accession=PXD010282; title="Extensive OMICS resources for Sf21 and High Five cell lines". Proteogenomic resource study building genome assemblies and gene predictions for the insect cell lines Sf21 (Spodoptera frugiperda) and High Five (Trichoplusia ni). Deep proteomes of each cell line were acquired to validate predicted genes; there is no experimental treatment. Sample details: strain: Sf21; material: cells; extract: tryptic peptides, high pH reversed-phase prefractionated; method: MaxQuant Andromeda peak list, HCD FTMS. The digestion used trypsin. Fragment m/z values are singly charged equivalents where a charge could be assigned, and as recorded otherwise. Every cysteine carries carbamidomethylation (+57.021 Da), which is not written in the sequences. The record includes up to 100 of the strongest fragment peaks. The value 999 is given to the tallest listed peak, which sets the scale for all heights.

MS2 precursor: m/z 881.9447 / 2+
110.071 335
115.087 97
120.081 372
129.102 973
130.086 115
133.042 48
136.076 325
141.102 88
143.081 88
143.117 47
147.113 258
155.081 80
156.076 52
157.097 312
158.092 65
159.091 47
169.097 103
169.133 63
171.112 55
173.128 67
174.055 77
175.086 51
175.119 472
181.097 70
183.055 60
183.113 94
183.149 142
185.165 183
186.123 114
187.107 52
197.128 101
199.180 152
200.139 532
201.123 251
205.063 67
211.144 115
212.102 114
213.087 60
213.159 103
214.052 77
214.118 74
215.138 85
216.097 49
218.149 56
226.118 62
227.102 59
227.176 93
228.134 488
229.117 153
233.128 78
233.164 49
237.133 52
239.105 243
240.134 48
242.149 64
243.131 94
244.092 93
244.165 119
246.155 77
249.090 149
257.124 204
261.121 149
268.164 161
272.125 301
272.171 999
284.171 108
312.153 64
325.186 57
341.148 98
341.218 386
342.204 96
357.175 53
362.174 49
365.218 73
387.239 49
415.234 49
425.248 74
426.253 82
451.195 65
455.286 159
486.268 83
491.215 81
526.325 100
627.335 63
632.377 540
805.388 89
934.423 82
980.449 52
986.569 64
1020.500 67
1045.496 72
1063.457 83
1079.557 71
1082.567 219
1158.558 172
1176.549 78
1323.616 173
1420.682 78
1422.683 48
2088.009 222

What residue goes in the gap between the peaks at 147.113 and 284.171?
The interval measures 137.058 and matches histidine (H), residue mass 137.059.

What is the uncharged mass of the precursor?
Computed: 1761.875 Da. Method: (m/z − 1.00728) × 2.

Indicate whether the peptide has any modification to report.
No modifications to list.

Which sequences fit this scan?
NILVFLEEYSGDVHK
Reliability: 0.90

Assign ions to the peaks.
y1 at 147.113, y2 at 284.171, y7 at 805.388, y8 at 934.423, y9 at 1063.457, y10 at 1176.549, y11 at 1323.616, y12 at 1422.683, b2 at 228.134, b3 at 341.218, y1-18 at 129.102, y1-17 at 130.086, a2 at 200.139, GDV internal at 272.125, imm. H at 110.071, imm. F at 120.081, imm. Y at 136.076